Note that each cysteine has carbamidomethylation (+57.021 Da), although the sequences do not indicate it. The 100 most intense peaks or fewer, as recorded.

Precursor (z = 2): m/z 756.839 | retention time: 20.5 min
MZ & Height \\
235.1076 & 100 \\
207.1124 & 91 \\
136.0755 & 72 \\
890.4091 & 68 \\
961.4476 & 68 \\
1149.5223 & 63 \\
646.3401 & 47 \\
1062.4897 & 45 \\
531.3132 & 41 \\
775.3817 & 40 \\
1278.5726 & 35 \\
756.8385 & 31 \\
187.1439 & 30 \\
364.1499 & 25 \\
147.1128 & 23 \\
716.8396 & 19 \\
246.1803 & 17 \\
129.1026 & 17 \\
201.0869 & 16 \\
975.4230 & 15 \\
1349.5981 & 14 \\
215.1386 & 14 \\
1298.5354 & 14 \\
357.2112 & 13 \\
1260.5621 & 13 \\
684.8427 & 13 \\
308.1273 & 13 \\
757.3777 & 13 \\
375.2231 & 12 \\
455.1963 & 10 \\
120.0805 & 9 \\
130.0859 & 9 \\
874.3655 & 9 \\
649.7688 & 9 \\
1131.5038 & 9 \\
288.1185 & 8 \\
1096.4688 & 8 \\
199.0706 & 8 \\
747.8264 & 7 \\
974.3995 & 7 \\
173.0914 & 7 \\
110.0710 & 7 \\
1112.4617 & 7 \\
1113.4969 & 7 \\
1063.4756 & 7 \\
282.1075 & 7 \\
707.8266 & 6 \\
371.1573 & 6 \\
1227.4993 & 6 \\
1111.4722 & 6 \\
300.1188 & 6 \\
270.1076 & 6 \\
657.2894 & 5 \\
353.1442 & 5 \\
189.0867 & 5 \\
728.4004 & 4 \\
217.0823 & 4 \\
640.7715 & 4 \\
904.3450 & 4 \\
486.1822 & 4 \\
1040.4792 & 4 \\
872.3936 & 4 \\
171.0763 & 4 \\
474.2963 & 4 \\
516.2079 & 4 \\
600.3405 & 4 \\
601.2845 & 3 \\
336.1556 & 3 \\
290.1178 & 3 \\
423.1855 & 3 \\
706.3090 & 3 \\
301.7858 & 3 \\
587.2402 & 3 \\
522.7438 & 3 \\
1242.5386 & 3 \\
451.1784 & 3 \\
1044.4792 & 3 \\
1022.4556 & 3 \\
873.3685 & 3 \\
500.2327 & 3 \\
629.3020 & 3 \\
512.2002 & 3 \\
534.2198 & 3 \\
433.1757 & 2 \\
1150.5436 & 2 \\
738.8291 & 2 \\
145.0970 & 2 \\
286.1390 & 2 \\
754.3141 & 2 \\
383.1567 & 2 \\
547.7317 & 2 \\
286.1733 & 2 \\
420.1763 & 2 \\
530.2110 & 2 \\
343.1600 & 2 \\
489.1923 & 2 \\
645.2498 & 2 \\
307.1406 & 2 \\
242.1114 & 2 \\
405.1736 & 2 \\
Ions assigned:
147.1128: y1
246.1803: y2
375.2231: y3
474.2963: y4
531.3132: y5
646.3401: y6
775.3817: y7
890.4091: y8
961.4476: y9
1062.4897: y10
1149.5223: y11
1278.5726: y12
1349.5981: y13
235.1076: b2
364.1499: b3
451.1784: b4
129.1026: y1-18
130.0859: y1-17
357.2112: y3-18
872.3936: y8-18
1044.4792: y10-18
522.7438: y10-18^2
1260.5621: y12-18
433.1757: b4-18
534.2198: b5-18
207.1124: a2
336.1556: a3
423.1855: a4
747.8264: parent-18^2
756.8385: parent^2
145.0970: internal-TA-28
171.0763: internal-ST-18
173.0914: internal-TA
189.0867: internal-ST
199.0706: internal-ES-18
201.0869: internal-AE
217.0823: internal-ES
270.1076: internal-AES-18
286.1390: internal-GVE
288.1185: internal-AES
136.0755: imm Y
Top candidate: YAESTADEN(deam)GVEVK
Assignment confidence: high
Chemical formula: C63H97N15O28
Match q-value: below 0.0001
Protein match: FACT complex subunit (SMACR_03231, A0A8S8ZZT4)
Residues whose order the peaks leave open: none

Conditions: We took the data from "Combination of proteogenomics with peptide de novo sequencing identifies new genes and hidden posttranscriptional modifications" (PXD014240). Source species: Sordaria macrospora. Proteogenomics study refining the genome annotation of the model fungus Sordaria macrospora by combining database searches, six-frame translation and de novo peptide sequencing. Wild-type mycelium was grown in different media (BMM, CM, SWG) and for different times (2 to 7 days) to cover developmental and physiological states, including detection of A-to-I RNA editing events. Recorded for this sample: strain: R19027 (wild type); genotype: wild type; genome: PRJNA391581; material: mycelium; time: 7 days; medium: BMM liquid medium; method: trypsin digestion, pH 8. The digest was prepared with trypsin.